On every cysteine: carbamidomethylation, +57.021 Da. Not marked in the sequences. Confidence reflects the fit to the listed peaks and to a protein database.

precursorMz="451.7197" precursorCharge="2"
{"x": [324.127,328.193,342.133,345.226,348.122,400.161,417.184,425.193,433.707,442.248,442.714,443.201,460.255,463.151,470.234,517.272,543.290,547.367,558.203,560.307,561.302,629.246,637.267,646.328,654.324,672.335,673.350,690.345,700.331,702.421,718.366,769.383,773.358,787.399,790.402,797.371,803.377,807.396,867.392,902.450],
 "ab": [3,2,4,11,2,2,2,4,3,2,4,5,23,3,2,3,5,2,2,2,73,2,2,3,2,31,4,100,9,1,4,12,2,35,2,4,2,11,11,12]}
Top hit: DPETDAVR
How sure: 0.99
Other candidates: none found
PTMs: none; Formula: C36H59N11O16; Calculated monoisotopic mass: 901.4141 Da; Matched intensity: 77%; Source protein: Cytochrome b-c1 complex subunit Rieske, mitochondrial (AM587_10011233, W2M1B7); Species: Phytophthora nicotianae; Neutral mass: 901.425 Da; Stretches of unproven order: V7-R8
What each peak is:
ion	m/z
y6	690.345
y5	561.302
y7	787.399
y6-H2O	672.335
y4	460.255
y7-H2O	769.383
y3	345.226
y5-H2O	543.290
p-NH3 2+	443.201
b3	342.133
p-H2O 2+	442.714
y4-H2O	442.248
b6	629.246
b5	558.203

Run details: The sample was taken from Phytophthora nicotianae. Sample conditions: material: zoospore flagella membrane fraction; time: zoospore stage; medium: V8 liquid medium, then 2% water agar for 7 days, zoospores released in water; extract: membrane-enriched (Mem-PER), SDS-PAGE gel band in-gel tryptic digest. For digestion, trypsin was used. The instrument used was timsTOF Pro.